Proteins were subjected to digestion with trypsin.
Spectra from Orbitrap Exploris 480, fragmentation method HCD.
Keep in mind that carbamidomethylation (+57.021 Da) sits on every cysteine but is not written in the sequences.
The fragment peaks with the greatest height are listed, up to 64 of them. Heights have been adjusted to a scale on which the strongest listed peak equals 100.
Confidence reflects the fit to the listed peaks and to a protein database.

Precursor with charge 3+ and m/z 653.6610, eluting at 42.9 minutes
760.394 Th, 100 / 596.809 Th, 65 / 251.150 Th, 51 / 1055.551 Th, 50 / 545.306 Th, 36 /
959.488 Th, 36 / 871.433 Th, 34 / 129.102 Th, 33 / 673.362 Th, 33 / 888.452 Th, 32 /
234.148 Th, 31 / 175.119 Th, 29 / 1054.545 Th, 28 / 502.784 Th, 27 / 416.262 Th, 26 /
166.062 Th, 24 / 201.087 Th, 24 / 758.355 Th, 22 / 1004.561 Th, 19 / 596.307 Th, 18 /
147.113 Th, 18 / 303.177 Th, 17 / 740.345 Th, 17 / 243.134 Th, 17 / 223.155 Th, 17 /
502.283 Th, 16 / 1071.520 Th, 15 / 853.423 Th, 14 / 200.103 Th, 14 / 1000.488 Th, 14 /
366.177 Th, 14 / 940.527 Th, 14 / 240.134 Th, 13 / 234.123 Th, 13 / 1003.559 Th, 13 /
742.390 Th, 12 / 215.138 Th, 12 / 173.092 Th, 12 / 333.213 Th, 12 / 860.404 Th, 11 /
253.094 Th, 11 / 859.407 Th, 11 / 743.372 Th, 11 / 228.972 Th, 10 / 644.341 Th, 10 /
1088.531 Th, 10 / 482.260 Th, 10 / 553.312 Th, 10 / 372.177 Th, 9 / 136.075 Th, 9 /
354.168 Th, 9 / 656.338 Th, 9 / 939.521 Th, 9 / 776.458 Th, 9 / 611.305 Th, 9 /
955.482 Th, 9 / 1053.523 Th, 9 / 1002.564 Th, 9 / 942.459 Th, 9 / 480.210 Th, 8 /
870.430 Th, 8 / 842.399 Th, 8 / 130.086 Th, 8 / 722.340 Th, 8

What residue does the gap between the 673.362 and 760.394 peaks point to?
The distance between the peaks is 87.032, which fits the residue mass of serine (S), 87.032.

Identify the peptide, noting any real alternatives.
EKEIEELEAQSQELQR
Reliability: 99%

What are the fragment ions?
173.09 (int(EA-CO)), 175.12 (y1+), 200.10 (int(AQ)), 201.09 (int(EA)), 215.14 (int(EI-CO)), 240.13 (b2-H2O+), 243.13 (int(EI)), 303.18 (y2+), 354.17 (int(EIE-H2O)), 372.18 (int(EIE)), 416.26 (y3+), 482.26 (b4-H2O+), 545.31 (y4+), 611.31 (b5-H2O+), 656.34 (y5-NH3+), 673.36 (y5+), 740.35 (b6-H2O+), 742.39 (y6-H2O+), 743.37 (y6-NH3+), 758.36 (b6+), 760.39 (y6+), 853.42 (b7-H2O+), 871.43 (b7+), 888.45 (y7+), 942.46 (y8-NH3+), 959.49 (y8+), 1000.49 (b8+), 1071.52 (b9+), 1088.53 (y9+)

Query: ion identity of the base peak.
The signal at m/z 760.394 is annotated y6+: the last 6 residues (SQELQR), charge 1+.

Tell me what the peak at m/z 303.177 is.
Peak m/z 303.177 -> y2+: the last 2 residues (QR), charge 1+.

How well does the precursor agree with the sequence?
The mass error is +1.0 ppm, as the calculated m/z is 653.6604.